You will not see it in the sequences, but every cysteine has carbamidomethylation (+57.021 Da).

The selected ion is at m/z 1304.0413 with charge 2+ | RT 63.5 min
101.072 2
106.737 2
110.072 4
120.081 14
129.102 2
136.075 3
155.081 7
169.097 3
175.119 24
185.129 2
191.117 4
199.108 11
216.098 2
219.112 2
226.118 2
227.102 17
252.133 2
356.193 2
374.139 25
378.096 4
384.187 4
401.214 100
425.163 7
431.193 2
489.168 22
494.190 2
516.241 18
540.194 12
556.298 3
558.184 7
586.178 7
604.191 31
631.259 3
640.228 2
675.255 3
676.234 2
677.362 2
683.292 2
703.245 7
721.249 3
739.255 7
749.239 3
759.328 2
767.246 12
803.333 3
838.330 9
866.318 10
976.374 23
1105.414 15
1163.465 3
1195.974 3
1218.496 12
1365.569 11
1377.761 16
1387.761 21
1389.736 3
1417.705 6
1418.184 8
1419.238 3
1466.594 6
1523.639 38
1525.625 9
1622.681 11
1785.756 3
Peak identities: {"y1 +R": 175.119, "y3 +PE": 401.214, "y4 +D": 516.241, "y5 +D": 631.259, "y6 +Q": 759.328, "y8 +GC": 976.374, "y9 +E": 1105.414, "y10 +L": 1218.496, "y11 +F": 1365.569, "y11^2": 683.292, "y12 +T": 1466.594, "y13 +G": 1523.639, "y14 +V": 1622.681, "y15 +Y": 1785.756, "b2 +FA": 219.112, "y3-NH3": 384.187, "y14-NH3^2": 803.333, "a2": 191.117, "int(AP)": 169.097, "int(PE-CO)": 199.108, "int(PE)": 227.102, "int(PEM[Oxidation])": 374.139, "int(M[Oxidation]DD)": 378.096, "int(PEM[Oxidation]DD)": 604.191, "int(PEM[Oxidation]DDY)": 767.246, "Q immonium": 101.072, "F immonium": 120.081, "Y immonium": 136.075}
Sequence: FAPEM[Oxidation]DDYVGTFLEGCQDDPER (0.99)
Error: +4.0 ppm
Bond coverage: 14 of 21
From protein: Myb-binding protein 1A (MYBBP1A, Q9BQG0)
Location: 348-369

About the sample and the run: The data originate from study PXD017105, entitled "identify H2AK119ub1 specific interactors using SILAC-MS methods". Organism of origin: Homo sapiens. Conditions of this sample: strain: HEK293T; material: nuclear extract pull-down; extract: mononucleosome pull-down, in-gel digest; bait: H2AK119ub1 mononucleosome and unmodified H2A mononucleosome mixed. Digested with trypsin. How were the spectra acquired? On Q Exactive, using HCD.